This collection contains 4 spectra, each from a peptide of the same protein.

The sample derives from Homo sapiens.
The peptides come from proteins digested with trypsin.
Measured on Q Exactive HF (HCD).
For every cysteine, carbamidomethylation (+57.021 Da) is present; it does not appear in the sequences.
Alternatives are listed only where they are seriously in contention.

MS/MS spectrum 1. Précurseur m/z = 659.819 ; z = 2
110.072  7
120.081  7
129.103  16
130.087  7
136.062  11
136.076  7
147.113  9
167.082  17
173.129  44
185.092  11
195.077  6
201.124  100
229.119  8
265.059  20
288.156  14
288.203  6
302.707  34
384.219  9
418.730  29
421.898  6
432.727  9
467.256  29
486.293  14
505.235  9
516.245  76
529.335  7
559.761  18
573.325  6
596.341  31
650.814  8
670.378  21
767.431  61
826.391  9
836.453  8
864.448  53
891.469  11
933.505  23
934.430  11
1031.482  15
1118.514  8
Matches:
* SLSPS(ph)PPSPLEK [near certain]
Peaks accounted for:
b2 201.12
y9^2 516.25
y7 767.43
a2 173.13
y9-H3PO4^2 467.26
y8-H3PO4^2 418.73
y9-H3PO4 933.51
y6 670.38
internal-PS(ph) 265.06
y10^2 559.76
internal-SP-H2O 167.08
y1-H2O 129.10
y9 1031.48
b3 288.16
y4 486.29
internal-SP 185.09
y8 934.43
y1 147.11
y7^2 384.22
y8-H3PO4 836.45
y10 1118.51
prec-H2O^2 650.81
y1-NH3 130.09
y5 573.33

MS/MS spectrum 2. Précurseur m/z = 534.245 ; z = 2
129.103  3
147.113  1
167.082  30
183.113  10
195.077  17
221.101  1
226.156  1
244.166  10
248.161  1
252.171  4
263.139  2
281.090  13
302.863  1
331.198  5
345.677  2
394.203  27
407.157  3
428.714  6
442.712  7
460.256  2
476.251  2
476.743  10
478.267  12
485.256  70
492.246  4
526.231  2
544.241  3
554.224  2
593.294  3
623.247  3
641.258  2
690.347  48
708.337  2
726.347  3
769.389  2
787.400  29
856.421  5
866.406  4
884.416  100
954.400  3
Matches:
* IS(ph)PPDFSPK [near certain]
Peaks accounted for:
prec-H3PO4^2 485.26
y6 690.35
y7 787.40
y7^2 394.20
b2 281.09
y4 478.27
y2 244.17
b2-H3PO4 183.11
y8-H3PO4^2 428.71
y8-H3PO4 856.42
y3 331.20
b5-H3PO4 492.25
internal-PPDFS 544.24
b7-H3PO4 726.35
y1-H2O 129.10
y5 593.29
y8 954.40
y7-H2O 769.39
y4-H2O 460.26
y6^2 345.68
y2-H2O 226.16
y1 147.11

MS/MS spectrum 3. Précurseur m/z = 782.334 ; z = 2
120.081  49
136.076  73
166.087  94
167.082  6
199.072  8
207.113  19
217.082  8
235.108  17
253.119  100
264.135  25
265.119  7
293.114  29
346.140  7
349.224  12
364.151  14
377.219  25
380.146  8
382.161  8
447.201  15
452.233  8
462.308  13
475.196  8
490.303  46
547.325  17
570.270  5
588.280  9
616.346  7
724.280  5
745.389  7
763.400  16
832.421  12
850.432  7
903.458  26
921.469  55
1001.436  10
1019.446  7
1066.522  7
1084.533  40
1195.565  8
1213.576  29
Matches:
* S(ph)PPLIGSESAYESF [near certain]
Peaks accounted for:
y2 253.12
y1 166.09
Imm-Y 136.08
b10-H3PO4 921.47
Imm-F 120.08
b5-H3PO4 490.30
b11-H3PO4 1084.53
internal-YE 293.11
b12-H3PO4 1213.58
b4-H3PO4 377.22
b3-H3PO4 264.14
b6-H3PO4 547.33
y2-H2O 235.11
b8-H3PO4 763.40
a4 447.20
y3-H2O 364.15
b10-H2O 1001.44
b5 588.28
internal-SE-H2O 199.07
internal-YES 380.15
b4 475.20
internal-SE 217.08
y3 382.16
b9-H3PO4 850.43
b10 1019.45
internal-YE-CO 265.12
b2-H3PO4 167.08
b5-H2O 570.27

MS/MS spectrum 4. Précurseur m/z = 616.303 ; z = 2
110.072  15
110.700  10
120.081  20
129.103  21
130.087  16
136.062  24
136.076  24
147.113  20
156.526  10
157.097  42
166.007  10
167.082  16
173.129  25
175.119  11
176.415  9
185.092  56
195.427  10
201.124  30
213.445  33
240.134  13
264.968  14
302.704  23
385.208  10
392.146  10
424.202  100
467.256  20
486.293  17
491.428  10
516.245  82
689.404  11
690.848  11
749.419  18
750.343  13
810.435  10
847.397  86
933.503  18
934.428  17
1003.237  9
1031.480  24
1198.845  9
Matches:
* LSPSPPS(ph)PLEK [near certain]
Peaks accounted for:
y7^2 424.20
y7 847.40
y9^2 516.25
internal-SP 185.09
internal-SP-CO 157.10
b2 201.12
a2 173.13
y9 1031.48
y1-H2O 129.10
y9-H3PO4^2 467.26
y1 147.11
y7-H3PO4 749.42
y9-H3PO4 933.50
y8 934.43
y4 486.29
y1-NH3 130.09
internal-SP-H2O 167.08
y6 750.34
b4 385.21

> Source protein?
Microtubule-associated protein 1B (MAP1B, P46821).